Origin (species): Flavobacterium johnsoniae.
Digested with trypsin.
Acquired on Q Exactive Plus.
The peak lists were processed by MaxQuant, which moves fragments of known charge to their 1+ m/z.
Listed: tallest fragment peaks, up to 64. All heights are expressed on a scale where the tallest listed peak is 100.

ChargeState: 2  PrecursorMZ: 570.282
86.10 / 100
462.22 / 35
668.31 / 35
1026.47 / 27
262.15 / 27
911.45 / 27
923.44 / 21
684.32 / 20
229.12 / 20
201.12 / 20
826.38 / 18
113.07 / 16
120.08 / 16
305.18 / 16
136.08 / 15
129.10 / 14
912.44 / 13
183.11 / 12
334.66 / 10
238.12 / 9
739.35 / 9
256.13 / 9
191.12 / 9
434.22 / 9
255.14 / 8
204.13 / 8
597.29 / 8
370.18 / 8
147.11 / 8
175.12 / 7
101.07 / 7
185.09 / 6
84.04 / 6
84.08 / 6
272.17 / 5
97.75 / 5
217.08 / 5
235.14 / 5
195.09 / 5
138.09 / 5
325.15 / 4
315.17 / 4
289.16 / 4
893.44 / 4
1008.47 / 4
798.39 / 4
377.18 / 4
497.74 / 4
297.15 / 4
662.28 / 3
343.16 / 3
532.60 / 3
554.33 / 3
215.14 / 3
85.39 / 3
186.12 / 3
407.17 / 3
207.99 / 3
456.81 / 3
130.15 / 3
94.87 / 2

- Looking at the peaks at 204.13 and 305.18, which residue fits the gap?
  The match is threonine (T): gap 101.05, residue mass 101.05.

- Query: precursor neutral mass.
  Computed: 1138.549 Da. Method: (m/z − 1.00728) × 2.

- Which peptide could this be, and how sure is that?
  - LDGGLSYETGK | high, 99%

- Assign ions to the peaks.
  86.10 (immonium L/I) | 1026.47 (y10) | 911.45 (y9) | 684.32 (y6) | 229.12 (b2) | 201.12 (a2) | 305.18 (y3) | 136.08 (immonium Y) | 129.10 (y1-H2O) | 434.22 (y4) | 204.13 (y2) | 597.29 (y5) | 147.11 (y1) | 84.04 (immonium E-H2O) | 84.08 (immonium K-NH3) | 325.15 (b4-H2O) | 315.17 (a4) | 893.44 (y9-H2O) | 1008.47 (y10-H2O) | 343.16 (b4) | 186.12 (y2-H2O)

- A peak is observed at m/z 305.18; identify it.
  The signal at m/z 305.18 is annotated y3: the last 3 residues (TGK), charge 1+.

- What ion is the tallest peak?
  The peak at m/z 86.10 belongs to immonium L/I, i.e. the immonium ion of leucine or isoleucine.

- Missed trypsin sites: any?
  Zero.

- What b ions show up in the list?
  b2 and b4.